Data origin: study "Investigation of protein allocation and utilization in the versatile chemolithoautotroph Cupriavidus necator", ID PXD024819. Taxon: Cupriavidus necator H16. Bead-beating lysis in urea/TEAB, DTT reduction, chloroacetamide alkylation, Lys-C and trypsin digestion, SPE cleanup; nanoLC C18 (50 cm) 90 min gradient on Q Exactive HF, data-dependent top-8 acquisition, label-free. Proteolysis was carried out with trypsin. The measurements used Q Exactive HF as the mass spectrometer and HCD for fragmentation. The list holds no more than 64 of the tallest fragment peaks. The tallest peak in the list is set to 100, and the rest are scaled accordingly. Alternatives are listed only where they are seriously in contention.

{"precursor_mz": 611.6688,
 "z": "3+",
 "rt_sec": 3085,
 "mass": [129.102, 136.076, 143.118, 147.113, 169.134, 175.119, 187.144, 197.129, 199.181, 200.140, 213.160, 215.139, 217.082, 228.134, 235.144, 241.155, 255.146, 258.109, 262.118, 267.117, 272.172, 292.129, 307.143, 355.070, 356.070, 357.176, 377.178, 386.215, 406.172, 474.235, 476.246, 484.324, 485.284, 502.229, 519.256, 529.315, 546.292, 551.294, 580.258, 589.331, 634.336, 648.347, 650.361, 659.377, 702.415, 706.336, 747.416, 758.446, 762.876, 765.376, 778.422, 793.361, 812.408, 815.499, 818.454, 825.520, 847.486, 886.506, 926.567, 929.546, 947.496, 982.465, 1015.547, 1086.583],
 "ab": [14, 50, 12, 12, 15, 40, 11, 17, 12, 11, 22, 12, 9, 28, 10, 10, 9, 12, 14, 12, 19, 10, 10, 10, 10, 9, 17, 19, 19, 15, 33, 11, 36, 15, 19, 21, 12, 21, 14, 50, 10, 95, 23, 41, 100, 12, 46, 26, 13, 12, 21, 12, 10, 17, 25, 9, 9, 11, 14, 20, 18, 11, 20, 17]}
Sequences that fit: no reliable match